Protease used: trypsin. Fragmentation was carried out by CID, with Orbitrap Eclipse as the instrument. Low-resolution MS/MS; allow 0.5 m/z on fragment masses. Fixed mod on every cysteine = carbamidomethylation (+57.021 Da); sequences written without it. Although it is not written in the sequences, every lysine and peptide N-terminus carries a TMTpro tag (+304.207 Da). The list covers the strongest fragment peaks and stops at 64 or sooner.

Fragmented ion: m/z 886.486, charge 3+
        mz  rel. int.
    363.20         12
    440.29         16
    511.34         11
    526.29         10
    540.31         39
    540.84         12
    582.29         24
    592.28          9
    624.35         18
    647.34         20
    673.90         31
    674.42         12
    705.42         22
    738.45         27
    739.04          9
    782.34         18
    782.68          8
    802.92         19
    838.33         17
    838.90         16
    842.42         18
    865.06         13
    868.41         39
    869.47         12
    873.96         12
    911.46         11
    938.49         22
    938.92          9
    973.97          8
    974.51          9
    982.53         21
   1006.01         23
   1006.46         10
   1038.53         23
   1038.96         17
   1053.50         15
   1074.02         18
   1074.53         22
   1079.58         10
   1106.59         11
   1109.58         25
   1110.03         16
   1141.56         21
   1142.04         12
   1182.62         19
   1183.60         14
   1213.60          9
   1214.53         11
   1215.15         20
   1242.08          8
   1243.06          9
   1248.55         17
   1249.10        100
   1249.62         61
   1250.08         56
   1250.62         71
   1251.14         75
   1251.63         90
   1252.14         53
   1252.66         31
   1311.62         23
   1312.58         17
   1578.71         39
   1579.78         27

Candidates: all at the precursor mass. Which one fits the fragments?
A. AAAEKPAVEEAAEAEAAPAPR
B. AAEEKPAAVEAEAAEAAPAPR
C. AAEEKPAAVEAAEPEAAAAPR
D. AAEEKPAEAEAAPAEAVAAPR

(A)

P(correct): 99%
Peak annotations: 440.29 -> y4+; 511.34 -> y5+; 582.29 -> y6+; 782.34 -> y8+; 911.46 -> y9+; 982.53 -> y10+; 1053.50 -> y11+; 1182.62 -> y12+; 592.28 -> y12++; 1311.62 -> y13+; 1578.71 -> y16+; 1006.01 -> y17++; 1141.56 -> y20++; 647.34 -> b4+; 1079.58 -> b5+; 540.31 -> b5++; 624.35 -> b7++; 673.90 -> b8++; 738.45 -> b9++; 802.92 -> b10++; 838.33 -> b11++; 873.96 -> b12++; 938.49 -> b13++; 974.51 -> b14++; 1038.53 -> b15++; 1074.53 -> b16++; 1109.58 -> b17++; 1242.08 -> b20++; 865.06 -> b12-H2O++; 1183.60 -> y12+ M+1; 1312.58 -> y13+ M+1; 1579.78 -> y16+ M+1